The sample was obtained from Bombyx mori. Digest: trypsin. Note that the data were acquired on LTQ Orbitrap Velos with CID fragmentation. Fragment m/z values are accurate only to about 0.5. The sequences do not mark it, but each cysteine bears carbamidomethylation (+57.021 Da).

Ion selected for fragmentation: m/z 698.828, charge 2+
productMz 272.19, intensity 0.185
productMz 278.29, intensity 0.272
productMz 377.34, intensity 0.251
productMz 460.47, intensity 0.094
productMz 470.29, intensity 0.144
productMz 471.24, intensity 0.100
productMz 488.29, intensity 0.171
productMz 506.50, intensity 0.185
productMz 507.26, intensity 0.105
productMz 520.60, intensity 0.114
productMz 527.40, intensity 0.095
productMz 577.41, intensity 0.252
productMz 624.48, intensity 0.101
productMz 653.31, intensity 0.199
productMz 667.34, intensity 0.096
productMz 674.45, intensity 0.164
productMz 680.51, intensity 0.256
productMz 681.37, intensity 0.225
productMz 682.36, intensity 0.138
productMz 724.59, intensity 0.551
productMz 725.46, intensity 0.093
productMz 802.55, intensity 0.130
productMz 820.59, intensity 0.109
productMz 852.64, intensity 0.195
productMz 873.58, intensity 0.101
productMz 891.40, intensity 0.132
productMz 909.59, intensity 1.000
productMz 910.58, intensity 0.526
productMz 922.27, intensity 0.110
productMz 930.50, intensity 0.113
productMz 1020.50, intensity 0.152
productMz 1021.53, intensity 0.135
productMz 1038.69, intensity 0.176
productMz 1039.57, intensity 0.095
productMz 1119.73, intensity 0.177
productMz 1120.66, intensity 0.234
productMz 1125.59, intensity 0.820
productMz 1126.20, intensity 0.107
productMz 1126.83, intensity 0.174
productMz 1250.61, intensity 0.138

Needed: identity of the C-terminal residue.
K (lysine).

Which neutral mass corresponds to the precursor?
The calculation (m/z − 1.00728) × 2 returns 1395.641 Da.

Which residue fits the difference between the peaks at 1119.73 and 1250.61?
Observed 130.88, residue mass 131.04, matched to methionine (M).

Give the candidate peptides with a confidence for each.
DGVSEGQFAEVMK [firm, 99%]

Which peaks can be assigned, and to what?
[(272.19, "b3"), (278.29, "y2"), (377.34, "y3"), (470.29, "b5-H2O"), (488.29, "b5"), (506.50, "y4"), (527.40, "b6-H2O"), (577.41, "y5"), (724.59, "y6"), (725.46, "y6 isotope"), (820.59, "b8"), (852.64, "y7"), (873.58, "b9-H2O"), (891.40, "b9"), (909.59, "y8"), (910.58, "y8 isotope"), (1020.50, "b10"), (1038.69, "y9"), (1039.57, "y9 isotope"), (1119.73, "b11"), (1125.59, "y10"), (1250.61, "b12")]

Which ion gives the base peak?
m/z 909.59 is assigned as y8, that is, the last 8 residues (GQFAEVMK), charge 1+.

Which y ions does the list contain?
y2, y3, y4, y5, y6, y7, y8, y9 and y10.